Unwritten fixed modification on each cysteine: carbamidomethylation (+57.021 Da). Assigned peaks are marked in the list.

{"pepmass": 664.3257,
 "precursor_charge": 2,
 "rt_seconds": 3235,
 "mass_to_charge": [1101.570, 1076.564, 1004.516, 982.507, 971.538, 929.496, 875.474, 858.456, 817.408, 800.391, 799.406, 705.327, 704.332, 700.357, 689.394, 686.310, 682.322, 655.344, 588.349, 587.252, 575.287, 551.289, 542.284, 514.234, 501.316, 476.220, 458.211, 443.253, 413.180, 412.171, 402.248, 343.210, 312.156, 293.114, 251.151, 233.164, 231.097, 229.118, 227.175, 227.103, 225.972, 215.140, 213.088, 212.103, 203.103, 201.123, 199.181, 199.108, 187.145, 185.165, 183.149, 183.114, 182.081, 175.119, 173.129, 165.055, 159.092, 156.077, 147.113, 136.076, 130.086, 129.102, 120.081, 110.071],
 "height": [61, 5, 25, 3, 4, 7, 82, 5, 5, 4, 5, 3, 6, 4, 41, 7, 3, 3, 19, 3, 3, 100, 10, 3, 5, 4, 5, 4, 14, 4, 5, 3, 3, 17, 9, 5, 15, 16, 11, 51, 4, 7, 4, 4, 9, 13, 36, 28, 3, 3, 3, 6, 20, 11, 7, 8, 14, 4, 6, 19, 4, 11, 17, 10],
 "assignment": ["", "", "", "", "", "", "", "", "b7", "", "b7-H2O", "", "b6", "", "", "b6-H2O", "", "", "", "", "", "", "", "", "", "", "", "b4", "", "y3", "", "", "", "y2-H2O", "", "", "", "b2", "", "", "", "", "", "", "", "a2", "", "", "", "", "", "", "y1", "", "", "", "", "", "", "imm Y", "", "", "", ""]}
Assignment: VEITCTIVTEY, probability 90%
PTMs: only the fixed ones | Calculated monoisotopic mass: 1326.6377 Da | Bond coverage: 6 of 10 | Order not shown by the fragments: V1-E2, I3-T4, C5-T6, T9-E10

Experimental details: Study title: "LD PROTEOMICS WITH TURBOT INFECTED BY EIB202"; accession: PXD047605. Sample species: Scophthalmus maximus. Recorded for this sample: material: liver lipid droplets; time: 48 hours post-injection; treatment: PBS injection (control). Digestion protease: trypsin. Precursors were fragmented using HCD; instrument: Q Exactive HF.